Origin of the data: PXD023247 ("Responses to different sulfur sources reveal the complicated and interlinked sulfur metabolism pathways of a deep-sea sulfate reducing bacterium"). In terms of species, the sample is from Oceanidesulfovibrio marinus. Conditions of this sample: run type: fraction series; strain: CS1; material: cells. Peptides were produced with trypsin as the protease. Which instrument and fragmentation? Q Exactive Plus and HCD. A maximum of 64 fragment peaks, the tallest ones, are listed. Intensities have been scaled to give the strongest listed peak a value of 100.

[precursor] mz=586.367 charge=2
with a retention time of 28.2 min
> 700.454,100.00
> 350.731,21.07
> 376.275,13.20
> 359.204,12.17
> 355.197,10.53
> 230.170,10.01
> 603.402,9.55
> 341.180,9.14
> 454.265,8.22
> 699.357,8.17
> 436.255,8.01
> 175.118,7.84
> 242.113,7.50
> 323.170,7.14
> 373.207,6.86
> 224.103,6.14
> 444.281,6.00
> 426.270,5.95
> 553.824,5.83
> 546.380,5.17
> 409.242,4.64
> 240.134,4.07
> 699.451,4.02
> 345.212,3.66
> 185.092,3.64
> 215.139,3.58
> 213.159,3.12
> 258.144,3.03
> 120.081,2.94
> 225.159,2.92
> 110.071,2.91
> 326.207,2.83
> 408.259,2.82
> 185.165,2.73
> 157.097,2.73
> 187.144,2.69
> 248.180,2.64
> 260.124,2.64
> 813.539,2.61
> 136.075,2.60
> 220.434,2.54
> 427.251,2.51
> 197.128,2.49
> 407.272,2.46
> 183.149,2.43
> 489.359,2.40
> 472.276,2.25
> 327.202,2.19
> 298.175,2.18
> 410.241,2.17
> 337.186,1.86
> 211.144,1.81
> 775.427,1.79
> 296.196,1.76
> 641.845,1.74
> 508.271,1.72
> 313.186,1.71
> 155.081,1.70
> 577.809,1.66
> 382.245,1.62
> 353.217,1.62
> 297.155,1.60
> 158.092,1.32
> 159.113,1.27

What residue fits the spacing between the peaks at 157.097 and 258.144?
Here the gap is 101.047, a match for threonine (T) with its residue mass of 101.048.

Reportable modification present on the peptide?
Yep: a TMT 6/10/11-plex tag on K10.

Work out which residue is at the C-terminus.
The residue is lysine (K).

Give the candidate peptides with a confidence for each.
{"VGTTLPGGLK[+229.1629]": "secure, 99%"}

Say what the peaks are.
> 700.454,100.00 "y_5"
> 350.731,21.07 "y_5²⁺"
> 376.275,13.20 "y_1"
> 359.204,12.17 "unknown"
> 355.197,10.53 "unknown"
> 230.170,10.01 "intact tag"
> 603.402,9.55 "y_4"
> 341.180,9.14 "b_4-H2O"
> 454.265,8.22 "b_5-H2O"
> 699.357,8.17 "unknown"
> 436.255,8.01 "unknown"
> 175.118,7.84 "unknown"
> 242.113,7.50 "int(GTT-H2O)"
> 323.170,7.14 "unknown"
> 373.207,6.86 "int(GTTL)"
> 224.103,6.14 "unknown"
> 444.281,6.00 "a_5"
> 426.270,5.95 "unknown"
> 553.824,5.83 "unknown"
> 546.380,5.17 "y_3"
> 409.242,4.64 "unknown"
> 240.134,4.07 "b_3-H2O"
> 699.451,4.02 "unknown"
> 345.212,3.66 "unknown"
> 185.092,3.64 "unknown"
> 215.139,3.58 "int(TL)"
> 213.159,3.12 "unknown"
> 258.144,3.03 "b_3"
> 120.081,2.94 "unknown"
> 225.159,2.92 "unknown"
> 110.071,2.91 "unknown"
> 326.207,2.83 "unknown"
> 408.259,2.82 "unknown"
> 185.165,2.73 "unknown"
> 157.097,2.73 "b_2"
> 187.144,2.69 "int(TL-CO)"
> 248.180,2.64 "unknown"
> 260.124,2.64 "int(GTT)"
> 813.539,2.61 "y_6"
> 136.075,2.60 "unknown"
> 220.434,2.54 "unknown"
> 427.251,2.51 "unknown"
> 197.128,2.49 "int(TL-H2O)"
> 407.272,2.46 "y_6²⁺"
> 183.149,2.43 "int(LP-CO)"
> 489.359,2.40 "y_2"
> 472.276,2.25 "b_5"
> 327.202,2.19 "unknown"
> 298.175,2.18 "unknown"
> 410.241,2.17 "unknown"
> 337.186,1.86 "unknown"
> 211.144,1.81 "int(LP)"
> 775.427,1.79 "unknown"
> 296.196,1.76 "unknown"
> 641.845,1.74 "unknown"
> 508.271,1.72 "unknown"
> 313.186,1.71 "unknown"
> 155.081,1.70 "int(PG)"
> 577.809,1.66 "unknown"
> 382.245,1.62 "unknown"
> 353.217,1.62 "unknown"
> 297.155,1.60 "unknown"
> 158.092,1.32 "unknown"
> 159.113,1.27 "unknown"